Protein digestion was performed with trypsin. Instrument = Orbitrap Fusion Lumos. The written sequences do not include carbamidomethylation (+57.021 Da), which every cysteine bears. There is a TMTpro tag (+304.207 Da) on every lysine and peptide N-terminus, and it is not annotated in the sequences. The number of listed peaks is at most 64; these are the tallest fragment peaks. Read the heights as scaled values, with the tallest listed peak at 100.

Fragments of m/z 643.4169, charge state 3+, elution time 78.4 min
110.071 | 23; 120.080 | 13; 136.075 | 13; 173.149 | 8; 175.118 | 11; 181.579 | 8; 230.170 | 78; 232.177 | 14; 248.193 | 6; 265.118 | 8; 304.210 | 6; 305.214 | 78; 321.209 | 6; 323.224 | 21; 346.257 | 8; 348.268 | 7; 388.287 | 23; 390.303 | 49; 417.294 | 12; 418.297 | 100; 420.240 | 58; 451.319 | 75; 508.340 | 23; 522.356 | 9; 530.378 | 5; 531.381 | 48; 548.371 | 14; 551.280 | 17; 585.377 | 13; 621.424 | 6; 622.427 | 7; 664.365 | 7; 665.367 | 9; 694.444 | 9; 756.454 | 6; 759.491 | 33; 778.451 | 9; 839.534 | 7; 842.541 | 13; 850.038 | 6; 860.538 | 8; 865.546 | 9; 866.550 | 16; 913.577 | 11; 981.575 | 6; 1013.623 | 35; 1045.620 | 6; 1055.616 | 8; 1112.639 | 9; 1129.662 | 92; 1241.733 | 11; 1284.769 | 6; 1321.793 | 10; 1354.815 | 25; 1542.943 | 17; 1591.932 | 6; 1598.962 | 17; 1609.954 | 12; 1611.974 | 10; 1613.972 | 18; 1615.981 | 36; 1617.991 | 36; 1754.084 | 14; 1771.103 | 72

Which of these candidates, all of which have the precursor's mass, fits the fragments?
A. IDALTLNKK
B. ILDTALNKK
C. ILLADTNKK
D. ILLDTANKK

Option D. Matched fragment ions of the b and y series: 3 for A, 4 for B, 5 for C and 8 for D.

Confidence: 99%
Annotation: 305.214: cleaved tag | 390.303: a1 | 418.297: b1 | 451.319: y1 | 531.381: b2 | 585.377: y5^2 | 759.491: b4 | 860.538: b5 | 1045.620: b7 | 1284.769: y6